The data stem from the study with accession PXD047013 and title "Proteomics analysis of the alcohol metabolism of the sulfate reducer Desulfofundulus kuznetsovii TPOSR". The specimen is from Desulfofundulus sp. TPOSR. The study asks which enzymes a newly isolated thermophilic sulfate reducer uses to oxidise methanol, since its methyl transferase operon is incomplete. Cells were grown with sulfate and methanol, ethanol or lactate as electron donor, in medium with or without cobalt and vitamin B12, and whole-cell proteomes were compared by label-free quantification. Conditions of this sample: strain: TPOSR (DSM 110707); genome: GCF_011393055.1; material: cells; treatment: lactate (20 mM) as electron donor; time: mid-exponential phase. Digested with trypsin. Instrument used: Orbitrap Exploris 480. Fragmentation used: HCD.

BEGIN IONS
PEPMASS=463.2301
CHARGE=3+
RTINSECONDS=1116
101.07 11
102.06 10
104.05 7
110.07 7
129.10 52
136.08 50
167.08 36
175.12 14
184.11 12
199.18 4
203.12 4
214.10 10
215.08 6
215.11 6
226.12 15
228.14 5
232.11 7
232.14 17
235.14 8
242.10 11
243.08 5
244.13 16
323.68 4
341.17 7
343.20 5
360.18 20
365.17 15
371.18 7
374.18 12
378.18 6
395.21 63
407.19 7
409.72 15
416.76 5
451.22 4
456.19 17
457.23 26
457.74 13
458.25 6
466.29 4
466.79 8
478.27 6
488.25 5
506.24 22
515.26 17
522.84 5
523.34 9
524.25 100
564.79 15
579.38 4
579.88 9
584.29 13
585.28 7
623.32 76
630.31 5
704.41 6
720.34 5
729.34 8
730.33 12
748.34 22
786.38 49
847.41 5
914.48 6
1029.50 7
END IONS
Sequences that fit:
1) QMVDKYVEYGR	99%
Molecular formula: C61H94N16O19S | Theoretical neutral mass: 1386.6602 Da | Precursor error: +6.0 ppm | Share of listed intensity explained: 64% | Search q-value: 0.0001 | Precursor neutral mass: 1386.668 Da
Peak annotations:
ion	m/z
y4	524.25
y5	623.32
y3	395.21
Y immonium	136.08
y6	786.38
prec-H2O^3	457.23
b6-NH3	748.34
y8^2	515.26
y2	232.14
b4-H2O	456.19
int(DK)	244.13
y9^2	564.79
y1	175.12
b5-H2O	584.29
y7^2	457.74
b6-H2O^2	374.18
b2-H2O	242.10
a1	101.07
E immonium	102.06
M immonium	104.05
b3-H2O	341.17
a2	232.11
y8	1029.50
y7	914.48
y3-NH3	378.18
y2-NH3	215.11
b2-NH3	243.08
int(VDK)	343.20
b7-NH3	847.41
y10^2	630.31